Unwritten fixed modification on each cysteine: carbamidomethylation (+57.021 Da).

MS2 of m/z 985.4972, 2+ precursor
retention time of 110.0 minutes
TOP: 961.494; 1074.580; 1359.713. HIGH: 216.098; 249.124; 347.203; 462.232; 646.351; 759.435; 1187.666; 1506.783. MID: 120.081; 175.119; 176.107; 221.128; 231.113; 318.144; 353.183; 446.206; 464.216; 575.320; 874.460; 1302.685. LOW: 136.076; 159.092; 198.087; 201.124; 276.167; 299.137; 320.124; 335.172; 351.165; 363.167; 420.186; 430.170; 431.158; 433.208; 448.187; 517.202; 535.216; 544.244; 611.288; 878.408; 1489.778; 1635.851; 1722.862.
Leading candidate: FTSQFGDLISDLAIDATR - confident
PTMs: none | Formula: C87H136N22O30 | Calculated monoisotopic mass: 1968.9793 Da | Matched intensity: 92% | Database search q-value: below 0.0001 | Source protein: T-complex protein 1 subunit gamma (LOC101246428, A0A3Q7GLM4) | Taxon: Solanum lycopersicum | Precursor neutral mass: 1968.980 Da
Fragment matches: 120.081 -> imm(F) | 175.119 -> y1 | 198.087 -> internal SQ-H2O | 201.124 -> internal IS | 216.098 -> internal SQ | 221.128 -> a2 | 231.113 -> b2-H2O | 249.124 -> b2 | 276.167 -> y2 | 318.144 -> b3-H2O | 320.124 -> internal FGD | 347.203 -> y3 | 363.167 -> internal SQF | 420.186 -> internal SQFG | 433.208 -> internal FGDL | 446.206 -> b4-H2O | 462.232 -> y4 | 464.216 -> b4 | 575.320 -> y5 | 611.288 -> b5 | 646.351 -> y6 | 759.435 -> y7 | 874.460 -> y8 | 878.408 -> b8-H2O | 961.494 -> y9 | 1074.580 -> y10 | 1187.666 -> y11 | 1302.685 -> y12 | 1359.713 -> y13 | 1506.783 -> y14

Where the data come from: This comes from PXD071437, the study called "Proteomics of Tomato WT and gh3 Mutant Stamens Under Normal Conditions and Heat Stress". The analysed material came from Solanum lycopersicum. The sample: strain: Micro-Tom; material: stamens from 10 mm floral buds. The protease here was trypsin. Instrument = Q Exactive.